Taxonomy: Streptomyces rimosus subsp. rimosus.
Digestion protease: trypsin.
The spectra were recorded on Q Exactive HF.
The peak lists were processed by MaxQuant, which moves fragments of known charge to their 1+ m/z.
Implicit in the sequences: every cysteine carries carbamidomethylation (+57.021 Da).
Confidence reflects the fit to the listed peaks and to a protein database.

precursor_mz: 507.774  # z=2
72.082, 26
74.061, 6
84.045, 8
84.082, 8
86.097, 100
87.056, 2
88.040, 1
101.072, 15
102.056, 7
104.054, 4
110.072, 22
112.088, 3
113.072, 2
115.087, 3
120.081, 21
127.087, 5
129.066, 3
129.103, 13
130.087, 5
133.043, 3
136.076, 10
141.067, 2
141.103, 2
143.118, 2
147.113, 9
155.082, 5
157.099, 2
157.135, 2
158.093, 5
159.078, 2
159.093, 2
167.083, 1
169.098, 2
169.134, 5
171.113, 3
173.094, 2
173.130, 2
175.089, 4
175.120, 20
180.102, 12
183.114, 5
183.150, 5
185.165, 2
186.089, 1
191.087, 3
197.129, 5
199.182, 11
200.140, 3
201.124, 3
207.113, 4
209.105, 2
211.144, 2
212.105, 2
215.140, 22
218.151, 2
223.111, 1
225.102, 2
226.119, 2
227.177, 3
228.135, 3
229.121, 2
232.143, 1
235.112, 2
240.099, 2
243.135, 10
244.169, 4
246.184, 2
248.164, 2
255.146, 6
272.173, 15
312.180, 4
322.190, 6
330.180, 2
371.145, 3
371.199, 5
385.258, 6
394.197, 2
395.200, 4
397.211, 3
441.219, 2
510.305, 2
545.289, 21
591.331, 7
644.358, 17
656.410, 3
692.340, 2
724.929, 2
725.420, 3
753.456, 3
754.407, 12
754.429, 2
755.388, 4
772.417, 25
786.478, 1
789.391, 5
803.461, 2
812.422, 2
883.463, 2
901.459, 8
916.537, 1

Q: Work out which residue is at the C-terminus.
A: Arginine, symbol R.

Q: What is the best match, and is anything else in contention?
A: LEQVCLPR (prob. 99%)

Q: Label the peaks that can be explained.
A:
  72.08 immonium V
  84.05 immonium E-18
  86.10 immonium L/I
  101.07 immonium Q
  102.06 immonium E
  112.09 immonium R-17
  133.04 immonium C(cam)
  158.09 y1-17
  175.12 y1
  183.15 internal LP-28
  200.14 internal QV-28
  211.14 internal LP
  215.14 a2
  228.14 internal QV
  243.14 b2
  255.15 y2-17
  272.17 y2
  385.26 y3
  545.29 y4
  644.36 y5
  755.39 y6-17
  772.42 y6
  901.46 y7

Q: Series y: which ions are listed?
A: y1, y2, y3, y4, y5, y6 and y7.

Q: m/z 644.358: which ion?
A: Peak at m/z 644.358, assigned y5: the last 5 residues (VCLPR), charge 1+.

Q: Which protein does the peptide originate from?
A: Arginine decarboxylase (speA, A0ABY3ZH06), residues 408 to 415.

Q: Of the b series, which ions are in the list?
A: b2.